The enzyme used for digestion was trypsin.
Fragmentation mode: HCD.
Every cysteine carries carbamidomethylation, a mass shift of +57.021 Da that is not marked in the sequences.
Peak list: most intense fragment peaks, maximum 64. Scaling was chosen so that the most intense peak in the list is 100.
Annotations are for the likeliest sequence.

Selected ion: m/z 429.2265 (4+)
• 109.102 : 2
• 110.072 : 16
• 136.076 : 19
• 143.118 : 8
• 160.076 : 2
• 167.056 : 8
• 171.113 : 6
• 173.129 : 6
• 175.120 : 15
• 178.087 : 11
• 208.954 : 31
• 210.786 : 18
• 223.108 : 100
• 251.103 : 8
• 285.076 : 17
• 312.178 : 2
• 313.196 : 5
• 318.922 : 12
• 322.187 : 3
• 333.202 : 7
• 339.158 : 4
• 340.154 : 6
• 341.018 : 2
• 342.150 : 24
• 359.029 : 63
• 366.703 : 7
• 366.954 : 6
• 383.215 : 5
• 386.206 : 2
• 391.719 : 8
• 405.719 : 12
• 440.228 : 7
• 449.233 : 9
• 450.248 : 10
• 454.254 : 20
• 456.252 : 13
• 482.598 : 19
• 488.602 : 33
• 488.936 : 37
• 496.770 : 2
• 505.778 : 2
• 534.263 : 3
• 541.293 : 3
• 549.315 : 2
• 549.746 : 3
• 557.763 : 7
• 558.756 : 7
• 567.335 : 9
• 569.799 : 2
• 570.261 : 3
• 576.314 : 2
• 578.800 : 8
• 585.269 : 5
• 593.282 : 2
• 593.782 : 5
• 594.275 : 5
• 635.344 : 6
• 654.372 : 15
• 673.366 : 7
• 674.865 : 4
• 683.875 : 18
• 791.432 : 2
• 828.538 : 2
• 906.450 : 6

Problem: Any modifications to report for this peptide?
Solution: The answer is no.

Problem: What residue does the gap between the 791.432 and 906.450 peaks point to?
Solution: Taking the difference yields 115.018, in agreement with aspartate (D), residue mass 115.027.

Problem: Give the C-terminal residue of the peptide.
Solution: R = arginine.

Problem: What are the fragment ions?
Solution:
y1 +R	175.12
y2 +H	312.18
y3 +A	383.22
y4 +A	454.25
y5 +L	567.34
y6 +S	654.37
y7 +H	791.43
y8 +D	906.45
y10 2+ +HL	578.80
y10 3+	386.21
y11 2+ +L	635.34
y12 2+ +P	683.88
y12 3+	456.25
y13 3+ +P	488.60
y13 4+	366.70
b2 +SY	251.10
y10-H2O 2+	569.80
y12-H2O 2+	674.87
a2	223.11
internal PLHLD	576.31
internal PPLHLD	673.37
H immonium	110.07
Y immonium	136.08
y13 4+ 13C	366.95
y13 3+ 13C	488.94

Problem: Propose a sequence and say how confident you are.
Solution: SYPPLHLDHSLAAHR (99%)